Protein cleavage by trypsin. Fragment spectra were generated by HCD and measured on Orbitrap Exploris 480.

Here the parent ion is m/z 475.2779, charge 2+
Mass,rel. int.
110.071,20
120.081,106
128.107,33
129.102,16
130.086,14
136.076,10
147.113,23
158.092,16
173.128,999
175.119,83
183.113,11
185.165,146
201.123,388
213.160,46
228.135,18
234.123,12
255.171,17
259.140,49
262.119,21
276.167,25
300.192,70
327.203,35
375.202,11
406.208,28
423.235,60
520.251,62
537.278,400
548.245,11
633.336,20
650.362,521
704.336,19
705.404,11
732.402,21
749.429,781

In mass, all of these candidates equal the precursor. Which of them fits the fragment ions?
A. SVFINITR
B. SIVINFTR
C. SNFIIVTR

B fits best. How many b and y ions does each candidate match? 2 for A, 8 for B and 2 for C.

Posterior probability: 99%
Peak assignments:
120.081	imm(F)
158.092	y_1-NH3
173.128	a_2
175.119	y_1
183.113	b_2-H2O
185.165	internal-IV-CO
201.123	b_2
213.160	internal-IV
228.135	internal-IN
234.123	internal-NF-CO
259.140	y_2-NH3
262.119	internal-NF
276.167	y_2
300.192	b_3
327.203	internal-VIN
375.202	internal-INF
406.208	y_3-NH3
423.235	y_3
520.251	y_4-NH3
537.278	y_4
633.336	y_5-NH3
650.362	y_5
732.402	y_6-NH3
749.429	y_6